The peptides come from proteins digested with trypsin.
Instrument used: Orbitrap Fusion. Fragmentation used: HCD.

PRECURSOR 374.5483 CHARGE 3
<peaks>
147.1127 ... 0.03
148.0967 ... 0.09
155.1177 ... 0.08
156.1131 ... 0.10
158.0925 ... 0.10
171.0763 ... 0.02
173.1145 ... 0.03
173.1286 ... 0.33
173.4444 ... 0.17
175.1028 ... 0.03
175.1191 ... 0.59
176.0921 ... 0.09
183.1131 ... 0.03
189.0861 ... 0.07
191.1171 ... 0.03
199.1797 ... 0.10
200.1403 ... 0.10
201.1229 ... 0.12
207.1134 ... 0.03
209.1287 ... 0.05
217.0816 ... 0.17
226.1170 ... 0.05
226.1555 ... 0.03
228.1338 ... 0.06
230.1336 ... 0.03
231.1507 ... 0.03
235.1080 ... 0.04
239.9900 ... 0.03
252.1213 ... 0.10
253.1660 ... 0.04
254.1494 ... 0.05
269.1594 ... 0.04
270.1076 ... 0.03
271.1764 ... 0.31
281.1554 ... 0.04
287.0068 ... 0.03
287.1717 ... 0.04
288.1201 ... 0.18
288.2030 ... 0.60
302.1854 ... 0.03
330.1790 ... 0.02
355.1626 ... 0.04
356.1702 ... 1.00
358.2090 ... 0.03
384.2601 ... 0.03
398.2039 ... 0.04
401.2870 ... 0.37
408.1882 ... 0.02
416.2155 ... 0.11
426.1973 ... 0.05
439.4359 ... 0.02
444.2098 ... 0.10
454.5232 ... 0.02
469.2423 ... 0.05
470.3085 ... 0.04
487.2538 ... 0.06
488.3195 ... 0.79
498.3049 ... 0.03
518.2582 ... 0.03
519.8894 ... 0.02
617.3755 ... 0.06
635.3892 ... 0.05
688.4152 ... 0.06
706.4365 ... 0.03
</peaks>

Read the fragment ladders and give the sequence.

In neutral form, the 3+ precursor at m/z 374.5483 has a mass of 1120.623 Da.

y ladder, starting at 19.018 for water plus a proton, read from the C-terminus:
y1 175.1191: +156.1013 = R
y2 288.2030: +113.0839 = L/I
y3 401.2870: +113.0840 = L/I
y4 488.3195: +87.0325 = S
y5 635.3892: +147.0697 = F
Mass difference, last y ion to MH+: 486.24 = unidentified residues

b ladder, starting at 1.007 for a proton, read from the N-terminus:
b2 200.1403: +199.1330 = possibly A + K
b3 287.1717: +87.0314 = S
b4 416.2155: +129.0438 = E
b5 487.2538: +71.0383 = A

Together the steps give {199.1330}SEAFSLLR, with each open stretch written as its mass. L is written for L/I.

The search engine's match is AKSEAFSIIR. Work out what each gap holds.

- AK: calculated 199.132, observed 199.1330
The whole peptide comes to 1120.624 Da, against 1120.623 measured.

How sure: near certain, 99%
Assigned peaks:
ion	m/z
y1+ +R	175.1191
y2+ +I	288.2030
y3+ +I	401.2870
y4+ +S	488.3195
y5+ +F	635.3892
b2+ +AK	200.1403
b3+ +S	287.1717
b4+ +E	416.2155
b5+ +A	487.2538
y1-NH3+	158.0925
y2-NH3+	271.1764
y3-NH3+	384.2601
y4-H2O+	470.3085
y5-H2O+	617.3755
y6-H2O+	688.4152
b2-NH3+	183.1131
b3-H2O+	269.1594
b4-H2O+	398.2039
b5-H2O+	469.2423
internal SI-CO	173.1286
internal SE-CO	189.0861
internal SI	201.1229
internal FS-CO	207.1134
internal SE	217.0816
internal FS	235.1080
internal SEA-H2O	270.1076
internal SEA	288.1201